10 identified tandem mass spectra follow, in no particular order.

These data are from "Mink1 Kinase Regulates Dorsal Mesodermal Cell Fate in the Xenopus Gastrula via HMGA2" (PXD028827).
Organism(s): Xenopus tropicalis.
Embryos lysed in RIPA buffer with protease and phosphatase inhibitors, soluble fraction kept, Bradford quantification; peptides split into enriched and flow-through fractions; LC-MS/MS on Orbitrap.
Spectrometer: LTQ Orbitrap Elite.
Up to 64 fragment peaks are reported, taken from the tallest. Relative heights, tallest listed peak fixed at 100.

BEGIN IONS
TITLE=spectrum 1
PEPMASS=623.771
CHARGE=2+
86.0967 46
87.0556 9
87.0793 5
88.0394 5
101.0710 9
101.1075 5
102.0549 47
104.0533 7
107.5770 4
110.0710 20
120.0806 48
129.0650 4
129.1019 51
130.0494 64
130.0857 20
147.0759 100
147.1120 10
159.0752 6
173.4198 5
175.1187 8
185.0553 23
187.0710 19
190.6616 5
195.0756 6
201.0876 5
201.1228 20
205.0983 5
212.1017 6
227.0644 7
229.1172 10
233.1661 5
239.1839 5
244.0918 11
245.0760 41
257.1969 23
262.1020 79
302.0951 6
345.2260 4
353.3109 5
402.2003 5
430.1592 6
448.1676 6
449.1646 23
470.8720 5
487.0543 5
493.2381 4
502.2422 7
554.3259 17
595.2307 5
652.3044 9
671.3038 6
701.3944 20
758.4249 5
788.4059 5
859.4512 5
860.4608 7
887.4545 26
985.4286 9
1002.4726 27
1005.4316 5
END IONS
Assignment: KKS[Phospho]DIFGEDQ (confidence 99%)
PTMs: phosphorylation on S3 | Backbone bonds with an ion: 5 of 9 | Observed mass: 1245.527 Da
Fragment matches: 86.0967 [L/I immonium], 88.0394 [D immonium], 101.0710 [Q immonium], 101.1075 [a1+], 102.0549 [E immonium], 120.0806 [F immonium], 129.0650 [y1-H2O+], 130.0494 [y1-NH3+], 147.0759 [y1+], 159.0752 [int. GE-CO], 187.0710 [int. GE], 201.1228 [int. DI-CO], 205.0983 [int. FG], 229.1172 [int. DI], 239.1839 [b2-H2O+], 244.0918 [y2-H2O+], 245.0760 [y2-NH3+], 257.1969 [b2+], 262.1020 [y2+], 302.0951 [int. GED], 430.1592 [y4-H2O+], 448.1676 [y4+], 449.1646 [int. FGED], 554.3259 [b5-H3PO4+], 595.2307 [y5+], 652.3044 [b5+], 701.3944 [b6-H3PO4+], 758.4249 [b7-H3PO4+], 887.4545 [b8-H3PO4+], 985.4286 [b8+], 1002.4726 [b9-H3PO4+]

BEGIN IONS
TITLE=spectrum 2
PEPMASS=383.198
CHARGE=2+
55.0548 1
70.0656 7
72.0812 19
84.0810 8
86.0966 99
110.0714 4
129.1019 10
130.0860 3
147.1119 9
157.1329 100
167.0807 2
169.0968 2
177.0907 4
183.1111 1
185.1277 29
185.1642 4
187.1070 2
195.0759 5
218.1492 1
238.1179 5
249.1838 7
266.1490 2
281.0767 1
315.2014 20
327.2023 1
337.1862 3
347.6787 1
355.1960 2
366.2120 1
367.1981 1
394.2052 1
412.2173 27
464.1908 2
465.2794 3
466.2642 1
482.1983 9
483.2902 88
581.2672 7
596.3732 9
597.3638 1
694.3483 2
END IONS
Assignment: ALVS[Phospho]PAK (confidence 99%)
PTMs: phosphorylation on S4 | Backbone bonds with an ion: 6 of 6 | Observed mass: 764.381 Da
Fragment matches: 70.0656 [P immonium], 72.0812 [V immonium], 84.0810 [K-NH3 immonium], 86.0966 [L/I immonium], 129.1019 [y1-H2O+], 130.0860 [y1-NH3+], 147.1119 [y1+], 157.1329 [a2+], 169.0968 [int. PA], 185.1277 [b2+], 218.1492 [y2+], 315.2014 [y3+], 347.6787 [y6++], 464.1908 [y4-H2O+], 482.1983 [y4+], 483.2902 [y5-H3PO4+], 581.2672 [y5+], 596.3732 [y6-H3PO4+], 694.3483 [y6+]

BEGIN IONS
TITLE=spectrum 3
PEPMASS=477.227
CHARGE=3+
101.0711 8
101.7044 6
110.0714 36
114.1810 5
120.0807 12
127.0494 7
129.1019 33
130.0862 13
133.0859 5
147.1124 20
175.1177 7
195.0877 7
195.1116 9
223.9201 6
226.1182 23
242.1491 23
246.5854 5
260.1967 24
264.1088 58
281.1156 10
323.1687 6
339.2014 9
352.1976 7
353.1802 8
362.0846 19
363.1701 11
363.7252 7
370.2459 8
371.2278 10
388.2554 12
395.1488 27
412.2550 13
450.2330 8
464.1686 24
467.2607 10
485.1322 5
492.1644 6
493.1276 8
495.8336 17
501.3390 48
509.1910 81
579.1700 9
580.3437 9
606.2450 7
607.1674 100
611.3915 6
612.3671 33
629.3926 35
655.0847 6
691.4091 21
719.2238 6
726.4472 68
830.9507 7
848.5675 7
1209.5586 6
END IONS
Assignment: S[Phospho]GHMNPPQIQLK (confidence 99%)
PTMs: phosphorylation on S1 | Backbone bonds with an ion: 9 of 11 | Observed mass: 1428.659 Da
Fragment matches: 101.0711 [Q immonium], 110.0714 [H immonium], 127.0494 [b2-H3PO4+], 129.1019 [y1-H2O+], 130.0862 [y1-NH3+], 147.1124 [y1+], 195.0877 [int. GH], 195.1116 [int. PP], 226.1182 [int. PQ], 242.1491 [int. QI], 260.1967 [y2+], 264.1088 [b3-H3PO4+], 323.1687 [int. PPQ], 339.2014 [int. PQI], 362.0846 [b3+], 363.7252 [y6++], 370.2459 [y3-H2O+], 371.2278 [y3-NH3+], 388.2554 [y3+], 395.1488 [b4-H3PO4+], 412.2550 [y7++], 467.2607 [int. PQIQ], 493.1276 [b4+], 501.3390 [y4+], 509.1910 [b5-H3PO4+], 579.1700 [a5+], 580.3437 [int. PQIQL], 606.2450 [b6-H3PO4+], 607.1674 [b5+], 612.3671 [y5-NH3+], 629.3926 [y5+], 726.4472 [y6+]

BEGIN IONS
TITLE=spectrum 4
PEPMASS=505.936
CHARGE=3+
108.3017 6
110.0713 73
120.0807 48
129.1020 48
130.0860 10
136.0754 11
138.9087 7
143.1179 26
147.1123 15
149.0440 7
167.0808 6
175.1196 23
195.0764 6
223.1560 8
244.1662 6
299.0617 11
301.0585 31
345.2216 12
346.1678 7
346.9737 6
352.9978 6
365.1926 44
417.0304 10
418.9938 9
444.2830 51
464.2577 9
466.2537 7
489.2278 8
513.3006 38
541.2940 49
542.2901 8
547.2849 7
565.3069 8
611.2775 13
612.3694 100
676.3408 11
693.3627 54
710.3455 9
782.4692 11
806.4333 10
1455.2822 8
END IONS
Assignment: LNHVTAGLVS[Phospho]PSLK (confidence 98%)
PTMs: phosphorylation on S10 | Backbone bonds with an ion: 8 of 13 | Observed mass: 1514.786 Da
Fragment matches: 110.0713 [H immonium], 129.1020 [y1-H2O+], 130.0860 [y1-NH3+], 147.1123 [y1+], 365.1926 [b3+], 444.2830 [y4+], 464.2577 [b4+], 513.3006 [y5-H3PO4+], 565.3069 [b5+], 611.2775 [y5+], 612.3694 [y6-H3PO4+], 676.3408 [b7-NH3+], 693.3627 [b7+], 710.3455 [y6+], 782.4692 [y8-H3PO4+]

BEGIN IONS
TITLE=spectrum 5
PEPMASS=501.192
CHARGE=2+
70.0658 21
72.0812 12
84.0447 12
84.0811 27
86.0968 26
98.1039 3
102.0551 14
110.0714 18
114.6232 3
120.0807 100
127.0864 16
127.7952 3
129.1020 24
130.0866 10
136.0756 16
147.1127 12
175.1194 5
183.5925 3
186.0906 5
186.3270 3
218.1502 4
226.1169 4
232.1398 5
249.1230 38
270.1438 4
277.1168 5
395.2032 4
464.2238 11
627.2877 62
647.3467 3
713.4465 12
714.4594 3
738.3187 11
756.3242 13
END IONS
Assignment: FEYS[Phospho]YGR (confidence 99%)
PTMs: phosphorylation on S4 | Backbone bonds with an ion: 4 of 6 | Observed mass: 1000.369 Da
Fragment matches: 84.0447 [E-H2O immonium], 102.0551 [E immonium], 120.0807 [F immonium], 136.0756 [Y immonium], 175.1194 [y1+], 232.1398 [y2+], 249.1230 [a2+], 277.1168 [b2+], 395.2032 [y3+], 464.2238 [y4-H3PO4+], 627.2877 [y5-H3PO4+], 756.3242 [y6-H3PO4+]

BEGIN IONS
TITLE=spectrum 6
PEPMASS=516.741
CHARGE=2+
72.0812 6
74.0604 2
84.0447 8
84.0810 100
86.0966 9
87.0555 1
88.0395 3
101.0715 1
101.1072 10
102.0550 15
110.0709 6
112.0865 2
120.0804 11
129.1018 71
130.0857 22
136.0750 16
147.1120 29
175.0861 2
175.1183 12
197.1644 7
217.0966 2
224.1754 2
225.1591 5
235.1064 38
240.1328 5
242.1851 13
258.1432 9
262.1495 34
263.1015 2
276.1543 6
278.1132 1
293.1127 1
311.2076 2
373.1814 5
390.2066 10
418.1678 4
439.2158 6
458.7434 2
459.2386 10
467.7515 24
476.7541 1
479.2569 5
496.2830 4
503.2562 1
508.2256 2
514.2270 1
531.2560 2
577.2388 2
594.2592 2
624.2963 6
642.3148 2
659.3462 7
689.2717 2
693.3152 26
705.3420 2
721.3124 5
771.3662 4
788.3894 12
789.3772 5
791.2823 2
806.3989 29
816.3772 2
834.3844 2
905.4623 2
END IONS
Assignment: KLS[Phospho]ANYEK (confidence 99%)
PTMs: phosphorylation on S3 | Backbone bonds with an ion: 5 of 7 | Observed mass: 1031.467 Da
Fragment matches: 84.0447 [E-H2O immonium], 84.0810 [K-NH3 immonium], 86.0966 [L/I immonium], 87.0555 [N immonium], 101.1072 [a1+], 102.0550 [E immonium], 129.1018 [y1-H2O+], 130.0857 [y1-NH3+], 136.0750 [Y immonium], 147.1120 [y1+], 224.1754 [b2-H2O+], 225.1591 [b2-NH3+], 242.1851 [b2+], 258.1432 [y2-H2O+], 276.1543 [y2+], 311.2076 [b3-H3PO4+], 439.2158 [y3+], 467.7515 [precursor-H3PO4++], 496.2830 [b5-H3PO4+], 508.2256 [precursor-NH3++], 577.2388 [b5-NH3+], 594.2592 [b5+], 624.2963 [y5+], 659.3462 [b6-H3PO4+], 693.3152 [y6-H3PO4+], 788.3894 [b7-H3PO4+], 806.3989 [y7-H3PO4+]

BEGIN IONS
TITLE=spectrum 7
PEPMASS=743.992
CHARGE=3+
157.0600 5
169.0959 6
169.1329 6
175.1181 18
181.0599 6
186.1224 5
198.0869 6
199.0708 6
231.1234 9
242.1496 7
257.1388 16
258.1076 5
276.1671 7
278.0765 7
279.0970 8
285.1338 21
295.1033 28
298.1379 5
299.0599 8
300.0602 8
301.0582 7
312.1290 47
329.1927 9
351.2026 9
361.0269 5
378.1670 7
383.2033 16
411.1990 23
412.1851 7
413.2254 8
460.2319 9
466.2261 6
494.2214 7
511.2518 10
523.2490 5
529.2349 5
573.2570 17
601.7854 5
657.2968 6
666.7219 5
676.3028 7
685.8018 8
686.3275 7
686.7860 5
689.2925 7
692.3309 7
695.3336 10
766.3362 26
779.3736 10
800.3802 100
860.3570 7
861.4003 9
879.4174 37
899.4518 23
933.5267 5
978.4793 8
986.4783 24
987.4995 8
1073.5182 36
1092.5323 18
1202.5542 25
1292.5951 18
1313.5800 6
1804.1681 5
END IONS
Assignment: S[Phospho]QNVYDLQESSVGGIC[Carbamidomethyl]HTR (confidence 99%)
PTMs: phosphorylation on S1 and carbamidomethylation on C16 | Backbone bonds with an ion: 11 of 18 | Observed mass: 2228.954 Da
Fragment matches: 175.1181 [y1+], 198.0869 [b2-H3PO4+], 242.1496 [int. LQ], 258.1076 [int. QE], 276.1671 [y2+], 279.0970 [int. YD], 312.1290 [b3-H3PO4+], 378.1670 [int. VYD], 411.1990 [b4-H3PO4+], 413.2254 [y3+], 573.2570 [y4+], 601.7854 [y11++], 657.2968 [y12-NH3++], 686.3275 [y5+], 689.2925 [b6-H3PO4+], 800.3802 [y7+], 861.4003 [y15++], 899.4518 [y8+], 986.4783 [y9+], 1073.5182 [y10+], 1202.5542 [y11+], 1313.5800 [y12-NH3+]

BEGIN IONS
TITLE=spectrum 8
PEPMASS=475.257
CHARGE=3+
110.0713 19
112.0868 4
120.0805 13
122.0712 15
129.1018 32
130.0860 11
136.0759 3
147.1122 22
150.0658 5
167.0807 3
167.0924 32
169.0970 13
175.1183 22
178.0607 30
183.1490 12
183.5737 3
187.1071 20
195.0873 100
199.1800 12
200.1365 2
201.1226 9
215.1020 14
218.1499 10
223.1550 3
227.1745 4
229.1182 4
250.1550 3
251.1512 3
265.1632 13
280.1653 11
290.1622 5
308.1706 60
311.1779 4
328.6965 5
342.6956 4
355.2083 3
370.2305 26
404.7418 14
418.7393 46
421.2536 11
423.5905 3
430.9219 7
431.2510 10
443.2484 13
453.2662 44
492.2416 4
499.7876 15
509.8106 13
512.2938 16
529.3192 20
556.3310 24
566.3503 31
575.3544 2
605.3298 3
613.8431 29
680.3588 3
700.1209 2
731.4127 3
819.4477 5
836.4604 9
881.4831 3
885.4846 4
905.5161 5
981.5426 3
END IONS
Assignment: GHLIPS[Phospho]PLPTRR (confidence 99%)
PTMs: phosphorylation on S6 | Backbone bonds with an ion: 6 of 11 | Observed mass: 1422.749 Da
Fragment matches: 110.0713 [H immonium], 112.0868 [R-NH3 immonium], 167.0924 [a2+], 175.1183 [y1+], 195.0873 [b2+], 199.1800 [int. LI-CO], 223.1550 [int. HL-CO], 227.1745 [int. LI], 251.1512 [int. HL], 265.1632 [y4++], 290.1622 [b3-H2O+], 308.1706 [b3+], 342.6956 [b7-H3PO4++], 355.2083 [int. PTR], 370.2305 [y6++], 404.7418 [y7-H3PO4++], 421.2536 [b4+], 453.2662 [y8-H3PO4++], 509.8106 [y9-H3PO4++], 512.2938 [y4-NH3+], 529.3192 [y4+], 566.3503 [y10-H3PO4++]

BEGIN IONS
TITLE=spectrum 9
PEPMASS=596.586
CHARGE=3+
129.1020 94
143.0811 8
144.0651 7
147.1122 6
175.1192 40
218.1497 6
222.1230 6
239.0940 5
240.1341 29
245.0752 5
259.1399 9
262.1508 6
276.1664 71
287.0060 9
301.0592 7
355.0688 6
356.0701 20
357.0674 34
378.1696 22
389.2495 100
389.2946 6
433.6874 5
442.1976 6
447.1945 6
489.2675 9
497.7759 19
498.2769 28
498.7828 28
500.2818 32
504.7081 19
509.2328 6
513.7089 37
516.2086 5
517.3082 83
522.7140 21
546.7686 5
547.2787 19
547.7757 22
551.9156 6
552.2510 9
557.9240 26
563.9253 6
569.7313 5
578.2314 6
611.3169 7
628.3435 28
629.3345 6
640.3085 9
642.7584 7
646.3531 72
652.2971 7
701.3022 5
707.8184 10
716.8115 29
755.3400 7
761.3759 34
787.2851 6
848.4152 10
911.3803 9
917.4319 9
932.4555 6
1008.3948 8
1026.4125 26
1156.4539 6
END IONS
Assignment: EKERDDS[Phospho]SDEQITR (confidence 85%) / EKERDDSS[Phospho]DEQITR (confidence 10%)
PTMs: phosphorylation on S7 | Backbone bonds with an ion: 7 of 13 | Observed mass: 1786.736 Da
Fragment matches, taking the likeliest candidate: 175.1192 [y1+], 240.1341 [b2-H2O+], 245.0752 [int. DE], 259.1399 [y2-NH3+], 276.1664 [y2+], 378.1696 [b6-H2O++], 389.2495 [y3+], 500.2818 [y4-NH3+], 516.2086 [int. ERDD], 517.3082 [y4+], 522.7140 [b9-H3PO4++], 563.9253 [precursor-H3PO4+++], 628.3435 [y5-H2O+], 629.3345 [y5-NH3+], 640.3085 [b5-H2O+], 646.3531 [y5+], 652.2971 [y11-H3PO4++], 707.8184 [b12-H3PO4++], 716.8115 [y12-H3PO4++], 755.3400 [b6-H2O+], 761.3759 [y6+], 848.4152 [y7+], 917.4319 [y8-H3PO4+]

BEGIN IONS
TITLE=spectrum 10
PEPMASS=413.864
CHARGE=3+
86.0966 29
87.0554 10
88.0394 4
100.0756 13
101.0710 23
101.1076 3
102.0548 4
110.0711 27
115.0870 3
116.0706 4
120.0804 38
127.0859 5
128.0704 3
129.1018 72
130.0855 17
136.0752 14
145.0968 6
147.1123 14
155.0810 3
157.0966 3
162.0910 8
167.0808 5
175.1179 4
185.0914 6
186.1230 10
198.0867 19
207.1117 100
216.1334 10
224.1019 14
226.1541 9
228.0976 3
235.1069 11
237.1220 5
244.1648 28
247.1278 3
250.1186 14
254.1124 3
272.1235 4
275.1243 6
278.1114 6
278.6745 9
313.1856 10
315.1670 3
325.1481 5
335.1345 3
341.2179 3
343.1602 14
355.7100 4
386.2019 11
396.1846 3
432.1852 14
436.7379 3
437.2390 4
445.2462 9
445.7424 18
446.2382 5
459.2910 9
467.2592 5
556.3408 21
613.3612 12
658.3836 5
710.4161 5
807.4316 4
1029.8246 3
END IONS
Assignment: SFQS[Phospho]PGPSKPK (confidence 95%)
PTMs: phosphorylation on S4 | Backbone bonds with an ion: 7 of 10 | Observed mass: 1238.570 Da
Fragment matches: 101.0710 [Q immonium], 101.1076 [K immonium], 120.0804 [F immonium], 129.1018 [y1-H2O+], 130.0855 [y1-NH3+], 147.1123 [y1+], 207.1117 [a2+], 226.1541 [y2-H2O+], 235.1069 [b2+], 244.1648 [y2+], 278.6745 [y5++], 313.1856 [int. PSK], 355.7100 [y7++], 432.1852 [b4-H3PO4+], 459.2910 [y4+], 467.2592 [int. PGPSK], 556.3408 [y5+], 613.3612 [y6+], 710.4161 [y7+]